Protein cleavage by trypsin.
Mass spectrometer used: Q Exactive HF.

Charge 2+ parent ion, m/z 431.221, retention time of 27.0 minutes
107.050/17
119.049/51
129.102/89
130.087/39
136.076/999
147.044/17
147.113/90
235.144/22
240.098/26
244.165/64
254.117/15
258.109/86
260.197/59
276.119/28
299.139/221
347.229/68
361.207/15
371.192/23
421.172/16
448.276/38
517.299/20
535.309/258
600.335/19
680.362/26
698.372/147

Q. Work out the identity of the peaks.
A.
y1: 147.113
y2: 260.197
y3: 347.229
y4: 448.276
y5: 535.309
y6: 698.372
y1-H2O: 129.102
y1-NH3: 130.087
y5-H2O: 517.299
y6-H2O: 680.362
a2: 299.139
internal STS-H2O: 258.109
internal STS: 276.119
Y immonium: 136.076

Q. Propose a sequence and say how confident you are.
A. YYSTSLK
Posterior probability: 99%

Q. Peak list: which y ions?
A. y1, y2, y3, y4, y5 and y6.

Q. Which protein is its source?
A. Immunoglobulin heavy variable 2-70 (IGHV2-70, P01814), residues 79 to 85.